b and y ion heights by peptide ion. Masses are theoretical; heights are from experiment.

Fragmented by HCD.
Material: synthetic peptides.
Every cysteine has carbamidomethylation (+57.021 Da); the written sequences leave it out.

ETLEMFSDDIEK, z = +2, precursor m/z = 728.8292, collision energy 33
147.113	45	y1
231.098	24	b2
276.155	23	y2
344.182	13	b3
389.239	19	y3
504.266	25	y4
619.293	13	y5
706.325	38	y6
853.394	100	y7
984.434	73	y8
1113.477	38	y9
1226.561	19	y10

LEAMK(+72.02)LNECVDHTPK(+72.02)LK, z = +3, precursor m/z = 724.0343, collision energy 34
147.113	24	y1
243.134	100	b2
260.197	15	y2
314.171	51	b3
460.313	6	y3
557.366	75	y4
645.328	4	b5
658.413	24	y5
795.472	24	y6
910.499	26	y7
1001.497	3	b8
1009.568	13	y8
1029.006	5	y16(2+)

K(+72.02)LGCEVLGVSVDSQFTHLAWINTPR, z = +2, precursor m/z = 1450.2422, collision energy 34
175.119	21	y1
272.172	47	y2
314.207	43	b2
371.229	53	b3
373.219	19	y3
487.262	61	y4
600.346	71	y5
786.426	83	y6
857.463	100	y7
929.476	9	b8
970.547	57	y8
1107.606	50	y9
1208.653	44	y10
1355.722	40	y11
1483.781	18	y12
1570.812	70	y13
1685.839	39	y14
1784.908	19	y15
1871.940	61	y16
1929.938	68	b17
1971.008	12	y17

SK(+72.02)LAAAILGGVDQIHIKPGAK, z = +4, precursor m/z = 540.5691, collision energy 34
147.113	15	y1
201.123	49	b3(2+)
218.150	7	y2
272.160	3	b5(2+)
288.155	11	b2
372.224	64	y4
375.735	5	y7(2+)
401.239	12	b3
472.277	10	b4
496.306	4	y9(2+)
500.319	28	y5
543.314	16	b5
553.819	18	y10(2+)
603.354	5	y11(2+)
613.403	11	y6
614.351	60	b6
631.864	16	y12(2+)
660.375	100	y13(2+)
716.917	30	y14(2+)
727.435	25	b7
750.462	36	y7
863.546	9	y8
991.605	3	y9
1106.632	9	y10

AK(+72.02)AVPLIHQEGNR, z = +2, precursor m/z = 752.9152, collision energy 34
175.119	7	y1
272.160	36	b2
343.198	55	b3
346.183	4	y3
370.675	2	y6(2+)
427.217	2	y7(2+)
442.266	3	b4
475.226	2	y4
483.759	1	y8(2+)
532.286	17	y9(2+)
539.319	1	b5
581.820	2	y10(2+)
603.284	5	y5
740.343	15	y6
853.427	7	y7
902.546	1	b8
966.512	4	y8
1063.564	100	y9
1162.633	8	y10
1233.670	17	y11

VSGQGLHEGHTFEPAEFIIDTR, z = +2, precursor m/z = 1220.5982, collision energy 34
175.119	16	y1
187.108	2	b2
276.167	100	y2
391.194	6	y3
504.278	3	y4
617.362	3	y5
679.352	16	b7
764.430	13	y6
808.395	13	b8
865.416	10	b9
893.473	4	y7
949.955	9	y16(2+)
1002.475	8	b10
1061.563	41	y9
1103.523	4	b11
1190.605	10	y10
1250.591	4	b12
1337.674	18	y11
1379.634	15	b13
1438.721	23	y12
1575.780	13	y13
1632.802	17	y14
1761.844	10	y15

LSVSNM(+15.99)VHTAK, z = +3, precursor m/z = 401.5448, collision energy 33
147.113	69	y1
201.123	47	b2
218.150	29	y2
319.198	69	y3
351.684	6	y6(2+)
408.705	15	y7(2+)
452.221	48	y8(2+)
456.257	100	y4
493.242	8	b9(2+)
555.325	57	y5
702.360	31	y6
816.403	32	y7
903.435	98	y8